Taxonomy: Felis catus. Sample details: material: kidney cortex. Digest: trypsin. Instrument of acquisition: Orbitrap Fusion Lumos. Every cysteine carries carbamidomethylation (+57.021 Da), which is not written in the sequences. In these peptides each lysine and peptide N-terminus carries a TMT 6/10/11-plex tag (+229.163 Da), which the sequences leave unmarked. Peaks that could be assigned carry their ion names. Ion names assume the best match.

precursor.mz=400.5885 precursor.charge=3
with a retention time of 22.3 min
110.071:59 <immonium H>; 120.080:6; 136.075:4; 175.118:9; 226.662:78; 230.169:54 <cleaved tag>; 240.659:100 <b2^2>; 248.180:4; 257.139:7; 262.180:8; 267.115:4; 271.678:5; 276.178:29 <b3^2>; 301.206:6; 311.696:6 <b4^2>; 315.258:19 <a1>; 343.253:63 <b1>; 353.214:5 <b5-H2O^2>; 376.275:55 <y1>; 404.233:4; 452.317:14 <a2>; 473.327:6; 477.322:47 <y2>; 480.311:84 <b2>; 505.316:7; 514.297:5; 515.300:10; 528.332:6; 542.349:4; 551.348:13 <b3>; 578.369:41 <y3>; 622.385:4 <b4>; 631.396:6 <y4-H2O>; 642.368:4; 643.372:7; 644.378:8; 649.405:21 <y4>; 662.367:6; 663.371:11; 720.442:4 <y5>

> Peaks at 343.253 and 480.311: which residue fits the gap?
The gap is 137.058, which matches histidine (H), residue mass 137.059.

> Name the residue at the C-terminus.
Residue: lysine (K).

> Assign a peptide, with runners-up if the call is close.
LHAATTK
Probability: 0.99
Competing matches: none

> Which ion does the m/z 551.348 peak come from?
m/z: 551.348 | Ion: b3 | Description: the first 3 residues (LHA), charge 1+

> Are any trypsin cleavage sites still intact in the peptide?
No missed sites.

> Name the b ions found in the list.
b1, b2, b3 and b4.

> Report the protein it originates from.
V-type proton ATPase subunit C (ATP6V1C1, A0ABI7Y5Y2), residues 22 to 28.